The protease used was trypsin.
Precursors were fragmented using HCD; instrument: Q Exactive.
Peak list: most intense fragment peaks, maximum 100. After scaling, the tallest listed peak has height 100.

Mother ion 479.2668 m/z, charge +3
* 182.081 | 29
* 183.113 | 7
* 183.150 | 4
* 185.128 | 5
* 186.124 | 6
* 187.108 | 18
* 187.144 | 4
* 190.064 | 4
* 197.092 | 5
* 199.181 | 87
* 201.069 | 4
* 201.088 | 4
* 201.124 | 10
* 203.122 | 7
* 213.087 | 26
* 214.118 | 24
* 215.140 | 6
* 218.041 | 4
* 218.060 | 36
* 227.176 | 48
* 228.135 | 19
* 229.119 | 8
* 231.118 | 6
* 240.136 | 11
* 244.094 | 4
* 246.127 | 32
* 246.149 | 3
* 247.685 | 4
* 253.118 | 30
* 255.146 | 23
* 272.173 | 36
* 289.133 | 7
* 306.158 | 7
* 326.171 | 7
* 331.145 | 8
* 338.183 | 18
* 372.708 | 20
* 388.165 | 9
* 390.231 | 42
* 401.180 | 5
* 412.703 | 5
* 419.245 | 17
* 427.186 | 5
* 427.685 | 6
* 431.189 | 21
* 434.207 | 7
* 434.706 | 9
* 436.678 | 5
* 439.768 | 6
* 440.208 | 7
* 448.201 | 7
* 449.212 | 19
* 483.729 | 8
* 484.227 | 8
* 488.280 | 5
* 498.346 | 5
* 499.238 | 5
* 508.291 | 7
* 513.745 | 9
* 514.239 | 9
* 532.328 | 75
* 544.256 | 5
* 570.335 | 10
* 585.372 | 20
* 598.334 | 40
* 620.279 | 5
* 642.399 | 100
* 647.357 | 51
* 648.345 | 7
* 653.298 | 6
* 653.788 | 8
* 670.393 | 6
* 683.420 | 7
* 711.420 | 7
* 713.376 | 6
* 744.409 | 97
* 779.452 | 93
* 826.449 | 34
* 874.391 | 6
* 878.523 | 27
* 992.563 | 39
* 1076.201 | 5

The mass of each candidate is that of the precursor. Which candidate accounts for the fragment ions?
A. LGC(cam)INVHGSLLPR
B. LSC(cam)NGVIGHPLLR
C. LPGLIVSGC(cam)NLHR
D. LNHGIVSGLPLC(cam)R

Answer A: LGC(cam)INVHGSLLPR.

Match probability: 0.99
Annotated peaks:
272.173 y2 +PR
498.346 y4 +LL
585.372 y5 +S
642.399 y6 +G
779.452 y7 +H
390.231 y7++
878.523 y8 +V
439.768 y8++
992.563 y9 +N
331.145 b3 +LGC(cam)
255.146 y2-NH3
488.280 y9-NH3++
388.165 int C(cam)IN